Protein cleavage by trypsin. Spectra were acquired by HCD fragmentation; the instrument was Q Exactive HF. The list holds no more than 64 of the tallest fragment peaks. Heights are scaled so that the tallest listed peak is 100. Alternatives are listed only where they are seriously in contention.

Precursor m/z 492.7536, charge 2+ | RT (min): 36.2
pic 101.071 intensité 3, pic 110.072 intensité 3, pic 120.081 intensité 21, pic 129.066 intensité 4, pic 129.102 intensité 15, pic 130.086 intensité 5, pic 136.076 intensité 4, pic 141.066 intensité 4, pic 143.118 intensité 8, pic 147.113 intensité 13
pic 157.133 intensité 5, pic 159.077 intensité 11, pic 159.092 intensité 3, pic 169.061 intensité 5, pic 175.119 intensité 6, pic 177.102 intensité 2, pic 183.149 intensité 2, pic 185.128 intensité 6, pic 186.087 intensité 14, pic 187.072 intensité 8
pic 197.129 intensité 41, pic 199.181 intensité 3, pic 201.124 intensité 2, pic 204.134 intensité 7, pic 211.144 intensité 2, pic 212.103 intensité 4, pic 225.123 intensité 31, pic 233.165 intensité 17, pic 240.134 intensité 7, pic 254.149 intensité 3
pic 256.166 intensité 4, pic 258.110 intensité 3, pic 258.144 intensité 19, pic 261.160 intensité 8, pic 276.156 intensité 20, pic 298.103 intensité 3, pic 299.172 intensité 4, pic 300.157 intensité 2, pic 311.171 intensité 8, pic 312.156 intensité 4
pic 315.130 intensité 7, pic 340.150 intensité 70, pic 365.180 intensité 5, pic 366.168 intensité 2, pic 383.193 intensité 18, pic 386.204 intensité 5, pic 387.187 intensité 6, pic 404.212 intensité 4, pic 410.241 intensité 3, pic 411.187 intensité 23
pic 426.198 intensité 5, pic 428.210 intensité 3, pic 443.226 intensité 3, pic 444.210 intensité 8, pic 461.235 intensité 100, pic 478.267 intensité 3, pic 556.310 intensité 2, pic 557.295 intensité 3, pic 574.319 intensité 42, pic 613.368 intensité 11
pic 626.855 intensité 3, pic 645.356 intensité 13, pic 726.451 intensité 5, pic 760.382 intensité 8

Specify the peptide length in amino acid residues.
It contains 9 residues.

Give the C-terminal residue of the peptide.
The residue is lysine (K).

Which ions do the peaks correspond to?
101.071 = imm(Q); 129.102 = y(1)-H2O; 130.086 = y(1)-NH3; 147.113 = y(1); 157.133 = internal AL-CO; 159.077 = internal DA-CO; 185.128 = internal AL; 186.087 = internal GQ; 187.072 = internal DA; 197.129 = a(2); 225.123 = b(2); 258.110 = internal QE; 258.144 = y(2)-H2O; 276.156 = y(2); 299.172 = internal LGQ; 300.157 = internal LDA; 312.156 = a(3); 315.130 = internal GQE; 340.150 = b(3); 383.193 = a(4); 386.204 = y(3)-H2O; 387.187 = y(3)-NH3; 404.212 = y(3); 411.187 = b(4); 443.226 = y(4)-H2O; 444.210 = y(4)-NH3; 461.235 = y(4); 556.310 = y(5)-H2O; 557.295 = y(5)-NH3; 574.319 = y(5); 645.356 = y(6); 760.382 = y(7)

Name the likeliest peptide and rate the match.
1. [-17.0265]-QLDALGQEK: very high